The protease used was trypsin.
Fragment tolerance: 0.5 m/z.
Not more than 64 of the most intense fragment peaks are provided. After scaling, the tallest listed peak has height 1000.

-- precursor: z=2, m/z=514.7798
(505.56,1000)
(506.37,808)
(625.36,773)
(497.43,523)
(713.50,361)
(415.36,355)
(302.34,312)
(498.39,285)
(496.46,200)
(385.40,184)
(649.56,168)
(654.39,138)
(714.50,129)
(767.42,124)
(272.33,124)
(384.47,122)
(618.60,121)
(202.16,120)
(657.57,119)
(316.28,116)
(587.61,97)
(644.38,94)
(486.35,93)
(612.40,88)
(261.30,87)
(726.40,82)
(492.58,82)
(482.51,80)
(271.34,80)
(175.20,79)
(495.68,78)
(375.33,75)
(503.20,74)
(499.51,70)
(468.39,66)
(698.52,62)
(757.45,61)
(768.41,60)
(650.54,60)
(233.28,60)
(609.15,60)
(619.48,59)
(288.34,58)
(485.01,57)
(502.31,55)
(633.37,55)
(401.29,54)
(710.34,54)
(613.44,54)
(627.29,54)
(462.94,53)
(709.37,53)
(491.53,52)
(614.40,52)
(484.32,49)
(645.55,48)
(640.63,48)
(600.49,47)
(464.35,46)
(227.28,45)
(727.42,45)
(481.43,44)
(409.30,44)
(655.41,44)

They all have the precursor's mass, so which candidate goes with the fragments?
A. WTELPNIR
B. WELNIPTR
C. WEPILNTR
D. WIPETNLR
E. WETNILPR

Option E. b and y ions with a match: 5 for A, 5 for B, 4 for C, 5 for D and 9 for E.

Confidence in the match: near certain
Peak identities:
175.20 y1
272.33 y2
288.34 a2
316.28 b2
385.40 y3
481.43 y4-NH3
505.56 prec-H2O^2+
612.40 y5
627.29 b5-NH3
644.38 b5
645.55 b5 13C
713.50 y6
714.50 y6 13C
757.45 b6